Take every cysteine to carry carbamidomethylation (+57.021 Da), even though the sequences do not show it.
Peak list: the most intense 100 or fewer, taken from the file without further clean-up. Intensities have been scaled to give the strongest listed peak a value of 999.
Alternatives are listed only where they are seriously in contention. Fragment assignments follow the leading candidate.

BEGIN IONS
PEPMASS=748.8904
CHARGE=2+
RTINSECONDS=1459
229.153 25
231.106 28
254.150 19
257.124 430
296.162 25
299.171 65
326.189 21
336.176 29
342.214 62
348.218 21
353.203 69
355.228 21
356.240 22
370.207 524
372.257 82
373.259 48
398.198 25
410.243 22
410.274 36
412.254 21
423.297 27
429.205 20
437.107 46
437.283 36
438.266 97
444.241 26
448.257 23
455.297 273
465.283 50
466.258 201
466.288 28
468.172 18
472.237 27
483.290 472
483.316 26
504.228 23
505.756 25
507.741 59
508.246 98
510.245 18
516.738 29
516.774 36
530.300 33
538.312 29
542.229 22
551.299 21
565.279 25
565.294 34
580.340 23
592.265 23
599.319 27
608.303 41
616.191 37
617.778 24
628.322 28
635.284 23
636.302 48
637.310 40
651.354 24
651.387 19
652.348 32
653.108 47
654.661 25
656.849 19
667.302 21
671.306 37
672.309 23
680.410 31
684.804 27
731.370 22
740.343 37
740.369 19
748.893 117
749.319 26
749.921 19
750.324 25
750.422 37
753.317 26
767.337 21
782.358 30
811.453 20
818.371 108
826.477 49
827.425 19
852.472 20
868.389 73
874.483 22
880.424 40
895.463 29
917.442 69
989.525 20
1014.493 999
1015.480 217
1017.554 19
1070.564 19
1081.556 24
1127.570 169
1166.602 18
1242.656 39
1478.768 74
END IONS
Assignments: y8 = 1014.493 | b4 = 370.207 | b5 = 483.290 | b3 = 257.124 | a5 = 455.297 | b5-17 = 466.258 | y9 = 1127.570 | p^2 = 748.893 | y6 = 818.371 | y4 = 508.246 | y7 = 917.442 | a4 = 342.214 | b5-18 = 465.283 | b8 = 826.477 | internal PVFYE = 636.302 | internal PVFYE+i = 637.310 | y5 = 671.306 | b5-18+i = 466.288 | internal LLPV = 423.297 | b6 = 580.340 | y5+i = 672.309 | internal PVFYEM = 767.337 | p-17^2 = 740.369
Potential peptides:
* GQALLPVFYEMTK (99%)
Modified residues: none
Molecular formula: C70H109N15O19S
Precursor mass error: -5.5 ppm
Matched intensity: 60%
Bond coverage: 7 of 12
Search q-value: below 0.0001
Protein match: Transcriptional regulator, HxlR family (Amuc_0684, B2UPY6)
Protein positions: 102-114
Taxon: Akkermansia muciniphila
Measured neutral mass: 1495.766 Da

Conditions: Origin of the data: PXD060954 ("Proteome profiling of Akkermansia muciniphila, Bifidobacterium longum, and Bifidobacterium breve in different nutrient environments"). The sample under study is from Akkermansia muciniphila ATCC BAA-835. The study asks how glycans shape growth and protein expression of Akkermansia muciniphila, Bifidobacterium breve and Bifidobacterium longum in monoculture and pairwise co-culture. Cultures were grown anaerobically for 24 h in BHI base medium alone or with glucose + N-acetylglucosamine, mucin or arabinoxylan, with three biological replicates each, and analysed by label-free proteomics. The sample: strain: ATCC BAA-835; treatment: monoculture; medium: BHI base medium; material: cell pellet; time: 24 h. Proteolytic enzyme: trypsin. Measurements were performed with timsTOF Pro as the instrument.